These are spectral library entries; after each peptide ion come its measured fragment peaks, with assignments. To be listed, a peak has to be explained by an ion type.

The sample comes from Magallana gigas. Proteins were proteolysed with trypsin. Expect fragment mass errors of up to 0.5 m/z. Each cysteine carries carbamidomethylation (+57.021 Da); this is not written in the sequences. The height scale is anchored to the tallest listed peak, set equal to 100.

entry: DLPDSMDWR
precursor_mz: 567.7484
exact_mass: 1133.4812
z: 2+
peak_mz: [201.14,229.16,361.31,453.76,528.36,559.00,693.99,906.30]
h: [3,3,4,100,4,24,23,16]
annotation: ["a_2","b_2","y_2","y_7^2","b_5","precursor-18^2","y_5","y_7"]
Certainty: 90%

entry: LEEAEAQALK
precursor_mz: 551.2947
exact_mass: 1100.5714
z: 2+
peak_mz: [215.13,243.17,443.30,530.29,542.01,659.37,730.42,859.41,860.40,955.44]
h: [14,35,13,42,100,22,31,100,28,15]
annotation: ["a_2","b_2","b_4","y_5","precursor-18^2","y_6","y_7","y_8","y_8 M+1","b_9"]
Certainty: 99%